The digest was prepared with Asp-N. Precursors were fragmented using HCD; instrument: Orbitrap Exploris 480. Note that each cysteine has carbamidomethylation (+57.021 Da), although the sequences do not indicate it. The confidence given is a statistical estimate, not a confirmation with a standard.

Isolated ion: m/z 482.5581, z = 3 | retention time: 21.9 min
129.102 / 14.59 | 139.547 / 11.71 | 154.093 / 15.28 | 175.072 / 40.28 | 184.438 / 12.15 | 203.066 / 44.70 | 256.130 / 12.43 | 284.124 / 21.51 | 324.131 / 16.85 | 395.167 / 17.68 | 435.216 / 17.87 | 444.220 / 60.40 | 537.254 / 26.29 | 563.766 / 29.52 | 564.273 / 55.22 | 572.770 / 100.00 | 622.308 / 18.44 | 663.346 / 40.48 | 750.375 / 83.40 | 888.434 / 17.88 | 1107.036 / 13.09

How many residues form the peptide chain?
The peptide has 15 residues.

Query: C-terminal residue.
It is alanine (A).

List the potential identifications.
DSVAGEHSVSGRSSA (very strong)

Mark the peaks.
572.77: y12++
750.38: y8+
444.22: y9++
564.27: y6+
203.07: b2+
663.35: y7+
175.07: a2+
563.77: y12-H2O++
537.25: y11++
284.12: b3-H2O+
622.31: y13++
435.22: y9-H2O++
395.17: internal AGEH
324.13: internal GEH

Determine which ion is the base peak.
At m/z 572.770: y12++, corresponding to the last 12 residues (AGEHSVSGRSSA), charge 2+.

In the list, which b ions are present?
b2.